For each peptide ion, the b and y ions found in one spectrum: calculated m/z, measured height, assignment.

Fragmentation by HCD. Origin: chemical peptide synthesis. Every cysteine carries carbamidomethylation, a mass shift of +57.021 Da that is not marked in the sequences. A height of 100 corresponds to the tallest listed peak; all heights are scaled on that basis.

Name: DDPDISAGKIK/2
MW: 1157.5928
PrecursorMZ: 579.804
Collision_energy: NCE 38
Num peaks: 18
147.113 36 y1
231.061 29 b2
260.197 26 y2
302.195 1 y6++
328.114 19 b3
358.737 2 y7++
388.292 11 y3
443.141 12 b4
445.313 32 y4
464.777 64 y9++
516.350 32 y5
522.290 1 y10++
556.225 4 b5
603.382 100 y6
643.257 1 b6
716.466 50 y7
831.493 55 y8
928.546 20 y9

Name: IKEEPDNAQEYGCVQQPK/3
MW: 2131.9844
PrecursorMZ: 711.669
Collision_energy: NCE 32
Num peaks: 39
147.113 6 y1
242.186 11 b2
244.166 53 y2
300.179 1 y5++
356.679 1 b6++
371.229 7 b3
372.224 15 y3
380.195 5 y6++
408.705 2 y7++
413.701 9 b7++
449.219 17 b8++
490.237 7 y8++
500.271 46 b4
500.283 46 y4
513.249 6 b9++
577.770 8 b10++
597.324 1 b5
599.351 29 y5
654.306 1 y11++
687.812 2 b12++
712.351 20 b6
759.382 28 y6
767.828 1 b13++
816.403 100 y7
826.394 20 b7
881.889 1 y15++
897.431 20 b8
946.410 1 y16++
979.467 58 y8
1010.457 2 y17++
1025.490 14 b9
1108.509 33 y9
1154.532 20 b10
1236.568 6 y10
1307.605 1 y11
1317.596 2 b11
1374.617 2 b12
1633.716 1 b14
1633.728 1 y14

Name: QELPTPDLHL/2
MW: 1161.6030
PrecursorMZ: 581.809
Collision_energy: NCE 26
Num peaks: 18
132.102 1 y1
258.108 39 b2
269.161 12 y2
297.666 1 y5++
371.193 33 b3
382.245 13 y3
396.716 52 y7++
453.258 10 y8++
497.272 1 y4
516.261 4 b9++
569.293 1 b5
594.325 47 y5
695.372 11 y6
781.373 2 b7
792.425 100 y7
894.457 2 b8
905.509 28 y8
1034.552 2 y9

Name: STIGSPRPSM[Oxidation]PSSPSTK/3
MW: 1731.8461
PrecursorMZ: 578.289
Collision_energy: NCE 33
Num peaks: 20
147.113 4 y1
189.087 20 b2
248.160 4 y2
302.171 1 b3
335.193 1 y3
352.185 2 y7++
359.193 2 b4
432.245 12 y4
519.277 3 y5
595.795 1 y11++
606.309 1 y6
644.322 29 y12++
687.838 16 y13++
699.838 1 b14++
703.362 13 y7
716.348 100 y14++
772.891 40 y15++
850.398 1 y8
1030.499 1 b10
1034.482 2 y10

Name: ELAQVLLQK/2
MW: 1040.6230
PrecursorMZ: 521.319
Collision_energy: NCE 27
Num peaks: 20
147.113 32 y1
243.134 47 b2
251.173 1 y4++
275.171 33 y2
300.708 1 y5++
314.171 6 b3
364.737 13 y6++
388.255 57 y3
400.255 21 y7++
442.230 5 b4
456.797 4 y8++
501.340 96 y4
541.298 5 b5
600.408 100 y5
654.382 4 b6
728.466 44 y6
767.466 2 b7
799.504 97 y7
895.525 1 b8
912.588 3 y8